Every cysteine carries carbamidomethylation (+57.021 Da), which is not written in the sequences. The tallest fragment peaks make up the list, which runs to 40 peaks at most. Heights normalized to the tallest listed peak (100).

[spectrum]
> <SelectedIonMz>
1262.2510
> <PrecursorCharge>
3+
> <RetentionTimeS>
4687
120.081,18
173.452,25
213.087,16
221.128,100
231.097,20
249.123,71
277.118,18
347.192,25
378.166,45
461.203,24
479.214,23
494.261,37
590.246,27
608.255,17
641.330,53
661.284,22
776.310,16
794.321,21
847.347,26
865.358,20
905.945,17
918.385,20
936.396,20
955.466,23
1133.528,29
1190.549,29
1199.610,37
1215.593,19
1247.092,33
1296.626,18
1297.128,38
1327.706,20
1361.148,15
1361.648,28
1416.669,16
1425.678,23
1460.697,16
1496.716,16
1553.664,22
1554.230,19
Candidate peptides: {"TFETEADAAQEVLNGNADGM[+15.9949]VYDKPYNAIFFAEK": 0.99}
PTMs: oxidation on M20; Formula: C168H246N40O58S; Calculated mass: 3783.7250 Da; Explained intensity: 85%; Bonds covered: 17 of 33; Organism: Sulfurospirillum multivorans; Observed mass: 3783.731 Da
Peak labels: 120.081 immonium F; 213.087 internal ET-H2O; 221.128 a2; 231.097 internal ET; 249.123 b2; 277.118 internal FE; 347.192 y3; 378.166 b3; 461.203 b4-H2O; 479.214 b4; 494.261 y4; 590.246 b5-H2O; 608.255 b5; 641.330 y5; 661.284 b6-H2O; 776.310 b7-H2O; 794.321 b7; 847.347 b8-H2O; 865.358 b8; 918.385 b9-H2O; 936.396 b9; 1133.528 y20²⁺; 1190.549 y21²⁺; 1199.610 y10; 1247.092 y22²⁺; 1296.626 y23²⁺; 1297.128 y23²⁺ M+1; 1327.706 y11; 1361.148 y24²⁺; 1361.648 y24²⁺ M+1; 1416.669 y25-NH3²⁺; 1460.697 y26²⁺

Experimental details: The study covers Sulfurospirillum multivorans and Sulfurospirillum cavolei NBRC 109482. Sample conditions: material: cells; extract: crude extract, short SDS gel cleanup. The proteins underwent trypsin digestion. For these measurements the instrument was Orbitrap Fusion and fragmentation was done by HCD.